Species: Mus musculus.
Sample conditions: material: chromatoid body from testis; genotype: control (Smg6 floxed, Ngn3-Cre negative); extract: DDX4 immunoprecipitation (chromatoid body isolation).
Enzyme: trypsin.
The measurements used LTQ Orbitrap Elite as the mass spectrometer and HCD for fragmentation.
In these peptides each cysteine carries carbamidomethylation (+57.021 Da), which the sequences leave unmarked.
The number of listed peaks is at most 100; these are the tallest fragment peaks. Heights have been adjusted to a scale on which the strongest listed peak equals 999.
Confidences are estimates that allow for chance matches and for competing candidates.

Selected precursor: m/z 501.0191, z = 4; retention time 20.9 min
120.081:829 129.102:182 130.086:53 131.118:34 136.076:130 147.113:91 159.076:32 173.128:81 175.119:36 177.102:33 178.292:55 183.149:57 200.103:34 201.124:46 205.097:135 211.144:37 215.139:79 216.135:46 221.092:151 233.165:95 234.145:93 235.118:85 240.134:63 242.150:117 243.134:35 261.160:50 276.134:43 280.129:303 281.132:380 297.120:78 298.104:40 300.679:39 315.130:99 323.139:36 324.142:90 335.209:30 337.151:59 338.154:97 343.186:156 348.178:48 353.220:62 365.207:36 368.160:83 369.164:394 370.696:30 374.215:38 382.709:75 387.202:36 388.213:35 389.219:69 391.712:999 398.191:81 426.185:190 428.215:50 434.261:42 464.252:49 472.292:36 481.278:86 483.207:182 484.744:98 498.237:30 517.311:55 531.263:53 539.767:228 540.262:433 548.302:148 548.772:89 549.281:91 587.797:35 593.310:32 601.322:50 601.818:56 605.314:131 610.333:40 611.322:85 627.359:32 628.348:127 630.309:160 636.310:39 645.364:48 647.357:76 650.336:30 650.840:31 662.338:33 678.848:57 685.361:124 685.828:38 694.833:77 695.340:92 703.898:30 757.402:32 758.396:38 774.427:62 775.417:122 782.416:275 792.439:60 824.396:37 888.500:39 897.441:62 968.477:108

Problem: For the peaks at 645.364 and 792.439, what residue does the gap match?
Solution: The observed gap, 147.075, agrees with the residue mass of phenylalanine (F), 147.068.

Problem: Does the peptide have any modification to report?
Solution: No.

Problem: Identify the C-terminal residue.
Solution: K = lysine.

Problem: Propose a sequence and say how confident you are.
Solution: QKLFQFLQADPHNSLSK 99%

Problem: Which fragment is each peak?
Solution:
| m/z | ion |
|---|---|
| 120.081 | b2-H2O(2+) |
| 129.102 | y1-H2O |
| 130.086 | y1-NH3 |
| 147.113 | y1 |
| 173.128 | int. SL-CO |
| 200.103 | int. QA |
| 201.124 | int. SL |
| 216.135 | y2-H2O |
| 233.165 | int. LF-CO |
| 234.145 | y2 |
| 235.118 | int. PH |
| 240.134 | b2-NH3 |
| 242.150 | int. LQ |
| 261.160 | int. LF |
| 276.134 | int. FQ |
| 315.130 | int. QAD |
| 343.186 | y6(2+) |
| 353.220 | b3-NH3 |
| 382.709 | y7-H2O(2+) |
| 388.213 | b6-NH3(2+) |
| 389.219 | int. LFQ |
| 391.712 | y7(2+) |
| 428.215 | int. LQAD |
| 434.261 | y4 |
| 484.744 | y9(2+) |
| 517.311 | b4 |
| 539.767 | y10-H2O(2+) |
| 540.262 | y10-NH3(2+) |
| 548.302 | y5 |
| 548.772 | y10(2+) |
| 549.281 | int. PHNSL |
| 601.322 | b10-H2O(2+) |
| 601.818 | b10-NH3(2+) |
| 605.314 | y11(2+) |
| 610.333 | b10(2+) |
| 627.359 | b5-H2O |
| 628.348 | b5-NH3 |
| 636.310 | int. PHNSLS |
| 645.364 | b5 |
| 650.336 | b11-NH3(2+) |
| 650.840 | b11-NH3(2+) iso1 |
| 678.848 | y12(2+) |
| 685.361 | y6 |
| 774.427 | b6-H2O |
| 775.417 | b6-NH3 |
| 782.416 | y7 |
| 792.439 | b6 |
| 888.500 | b7-NH3 |
| 897.441 | y8 |
| 968.477 | y9 |